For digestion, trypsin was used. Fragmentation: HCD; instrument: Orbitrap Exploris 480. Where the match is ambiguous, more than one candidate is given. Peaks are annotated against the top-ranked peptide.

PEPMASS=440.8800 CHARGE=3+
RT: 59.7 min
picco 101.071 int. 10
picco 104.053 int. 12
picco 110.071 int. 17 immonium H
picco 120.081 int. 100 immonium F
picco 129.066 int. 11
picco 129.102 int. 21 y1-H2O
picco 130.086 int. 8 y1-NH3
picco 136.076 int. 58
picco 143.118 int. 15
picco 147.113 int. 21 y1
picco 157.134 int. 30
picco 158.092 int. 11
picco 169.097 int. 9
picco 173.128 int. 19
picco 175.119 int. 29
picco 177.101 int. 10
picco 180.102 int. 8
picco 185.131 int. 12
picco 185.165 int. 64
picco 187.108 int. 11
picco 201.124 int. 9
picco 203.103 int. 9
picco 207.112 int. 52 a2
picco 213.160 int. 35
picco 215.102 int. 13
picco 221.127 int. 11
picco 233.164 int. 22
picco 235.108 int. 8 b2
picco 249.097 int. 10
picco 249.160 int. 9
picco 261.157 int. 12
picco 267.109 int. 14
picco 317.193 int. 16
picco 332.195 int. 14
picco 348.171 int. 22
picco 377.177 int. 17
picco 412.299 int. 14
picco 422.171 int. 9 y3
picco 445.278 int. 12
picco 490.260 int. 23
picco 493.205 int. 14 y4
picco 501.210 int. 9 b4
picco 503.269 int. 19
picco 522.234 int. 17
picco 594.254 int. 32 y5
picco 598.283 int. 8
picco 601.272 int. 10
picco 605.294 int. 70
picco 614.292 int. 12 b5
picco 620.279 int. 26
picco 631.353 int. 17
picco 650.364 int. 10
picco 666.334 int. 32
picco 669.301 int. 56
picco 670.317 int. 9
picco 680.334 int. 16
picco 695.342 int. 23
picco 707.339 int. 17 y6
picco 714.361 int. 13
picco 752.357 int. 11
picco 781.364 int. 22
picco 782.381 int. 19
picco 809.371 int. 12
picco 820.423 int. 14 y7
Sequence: SFEHLITAC[Carbamidomethyl]DK - 0.99
Modified residues: carbamidomethylation on C9
Molecular formula: C57H89N15O19S
Calculated mass: 1319.6180 Da
Precursor mass error: +0.1 ppm
Matched intensity: 26%
Cleavages seen: 7 of 10
Probable second peptide in the scan: MDRPTLYIANK/3 at m/z 441.24, with y2 261.157, y3 332.195, y4 445.278, b5 601.272, b6 714.361